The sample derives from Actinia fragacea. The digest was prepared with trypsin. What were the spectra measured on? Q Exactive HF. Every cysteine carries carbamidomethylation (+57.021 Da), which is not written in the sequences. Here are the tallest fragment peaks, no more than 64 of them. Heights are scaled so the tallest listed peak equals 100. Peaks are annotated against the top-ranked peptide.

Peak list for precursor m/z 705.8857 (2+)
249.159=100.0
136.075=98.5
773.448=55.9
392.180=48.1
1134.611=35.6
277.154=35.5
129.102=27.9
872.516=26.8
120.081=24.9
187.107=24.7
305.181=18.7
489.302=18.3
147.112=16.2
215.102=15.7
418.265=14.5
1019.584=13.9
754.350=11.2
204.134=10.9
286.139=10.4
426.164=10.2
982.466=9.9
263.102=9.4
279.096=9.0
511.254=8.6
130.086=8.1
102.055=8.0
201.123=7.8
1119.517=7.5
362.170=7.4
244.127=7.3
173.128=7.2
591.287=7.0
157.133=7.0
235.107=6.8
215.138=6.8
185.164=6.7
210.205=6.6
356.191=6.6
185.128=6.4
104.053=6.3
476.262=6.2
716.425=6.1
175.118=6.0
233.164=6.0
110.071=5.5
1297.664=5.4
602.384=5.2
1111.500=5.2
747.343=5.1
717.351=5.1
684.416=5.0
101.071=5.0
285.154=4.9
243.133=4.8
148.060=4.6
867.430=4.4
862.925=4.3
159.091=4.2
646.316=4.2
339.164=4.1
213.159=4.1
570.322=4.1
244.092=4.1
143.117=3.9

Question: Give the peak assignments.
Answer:
147.112,y1
204.134,y2
305.181,y3
418.265,y4
489.302,y5
602.384,y6
716.425,y7
773.448,y8
872.516,y9
1019.584,y10
1134.611,y11
1297.664,y12
277.154,b2
392.180,b3
129.102,y1-H2O
130.086,y1-NH3
187.107,y2-NH3
249.159,a2
157.133,internal IA-CO
185.128,internal IA
215.138,internal LT
235.107,internal DF-CO
263.102,internal DF
279.096,internal YD
285.154,internal GNI
356.191,internal GNIA
362.170,internal DFV
426.164,internal YDF
120.081,imm. F
136.075,imm. Y

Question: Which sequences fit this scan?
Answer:
1) LYDFVGNIALTGK | 0.99

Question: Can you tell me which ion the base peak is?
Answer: The ion a2 gives the peak at m/z 249.159; it corresponds to the first 2 residues (LY), charge 1+, minus CO.